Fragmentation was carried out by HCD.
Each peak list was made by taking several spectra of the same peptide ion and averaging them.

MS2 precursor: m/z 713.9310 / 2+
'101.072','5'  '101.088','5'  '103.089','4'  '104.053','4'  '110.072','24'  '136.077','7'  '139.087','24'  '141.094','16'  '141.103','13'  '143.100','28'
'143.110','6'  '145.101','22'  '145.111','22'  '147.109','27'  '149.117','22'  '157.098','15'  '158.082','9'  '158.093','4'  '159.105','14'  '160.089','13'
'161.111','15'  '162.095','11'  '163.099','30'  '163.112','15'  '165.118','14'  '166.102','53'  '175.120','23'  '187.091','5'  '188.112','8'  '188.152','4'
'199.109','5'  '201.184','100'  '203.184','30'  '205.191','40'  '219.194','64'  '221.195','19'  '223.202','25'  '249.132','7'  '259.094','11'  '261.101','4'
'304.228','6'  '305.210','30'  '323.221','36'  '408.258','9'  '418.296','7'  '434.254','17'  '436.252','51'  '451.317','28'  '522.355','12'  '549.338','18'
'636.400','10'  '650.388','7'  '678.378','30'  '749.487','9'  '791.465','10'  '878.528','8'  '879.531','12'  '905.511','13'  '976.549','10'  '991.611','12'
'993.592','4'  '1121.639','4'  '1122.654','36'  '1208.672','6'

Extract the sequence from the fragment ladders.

Precursor record: m/z 713.9310 | charge 2+ | neutral mass 1425.847 Da.

The y ladder begins at 19.018 (water plus a proton) and is read from the C-terminus:
y1 451.317: +432.299 = K(+304.21)
y2 522.355: +71.038 = A
y3 636.400: +114.045 = N
y4 749.487: +113.087 = L/I
y5 878.528: +129.041 = E
y6 991.611: +113.083 = L/I
Step from the last y ion to MH+: 435.24 = M with the terminal +304.21

b series, read from the N-terminus, beginning at a proton (1.007):
b1 436.252: +435.245 = M with the terminal +304.21
b2 549.338: +113.086 = L/I
b3 678.378: +129.040 = E
b4 791.465: +113.087 = L/I
b5 905.511: +114.046 = N
b6 976.549: +71.038 = A
MH+ - H2O - last b ion: 432.30 = K(+304.21)

The peptide in the match is [iTRAQ8plex]-MLELNAK[iTRAQ8plex], at 1425.847 Da by calculation. The mass differences alone cannot distinguish L from I.

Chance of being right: 99%
Identified fragments: 451.317 is y1 | 522.355 is y2 | 636.400 is y3 | 749.487 is y4 | 878.528 is y5 | 991.611 is y6 | 436.252 is b1 | 549.338 is b2 | 678.378 is b3 | 791.465 is b4 | 905.511 is b5 | 976.549 is b6 | 408.258 is a1 | 650.388 is a3 | 104.053 is imm M | 305.210 is intact tag